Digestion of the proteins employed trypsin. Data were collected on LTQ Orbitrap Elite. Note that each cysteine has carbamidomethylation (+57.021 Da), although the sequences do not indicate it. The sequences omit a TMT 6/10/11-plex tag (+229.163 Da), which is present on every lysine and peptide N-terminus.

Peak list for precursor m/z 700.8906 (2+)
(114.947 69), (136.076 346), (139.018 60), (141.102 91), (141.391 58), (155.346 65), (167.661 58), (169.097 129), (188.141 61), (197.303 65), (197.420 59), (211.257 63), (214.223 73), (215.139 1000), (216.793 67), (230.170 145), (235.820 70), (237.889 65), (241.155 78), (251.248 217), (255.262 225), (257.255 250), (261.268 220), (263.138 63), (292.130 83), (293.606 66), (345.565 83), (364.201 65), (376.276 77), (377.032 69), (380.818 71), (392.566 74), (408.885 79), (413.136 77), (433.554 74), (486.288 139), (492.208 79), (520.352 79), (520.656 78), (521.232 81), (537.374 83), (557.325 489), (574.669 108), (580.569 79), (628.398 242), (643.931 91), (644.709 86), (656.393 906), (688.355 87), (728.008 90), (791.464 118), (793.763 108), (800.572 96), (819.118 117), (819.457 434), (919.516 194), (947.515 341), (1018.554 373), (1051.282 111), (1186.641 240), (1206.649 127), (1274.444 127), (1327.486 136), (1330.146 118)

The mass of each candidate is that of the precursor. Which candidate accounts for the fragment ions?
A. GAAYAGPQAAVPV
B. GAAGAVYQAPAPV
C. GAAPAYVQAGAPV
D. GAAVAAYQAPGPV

B. Count of matched b and y ions: 2 for A, 8 for B, 2 for C and 2 for D.

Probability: 99%
Assigned peaks:
* 215.14 = y2
* 656.39 = b6
* 557.33 = b5
* 819.46 = b7
* 1018.55 = b9
* 136.08 = immonium Y
* 947.52 = b8
* 628.40 = a6
* 1186.64 = b11
* 919.52 = a8
* 230.17 = intact tag
* 486.29 = b4
* 169.10 = internal-AP
* 791.46 = a7
* 141.10 = internal-AP-CO
* 292.13 = internal-YQ
* 263.14 = internal-VY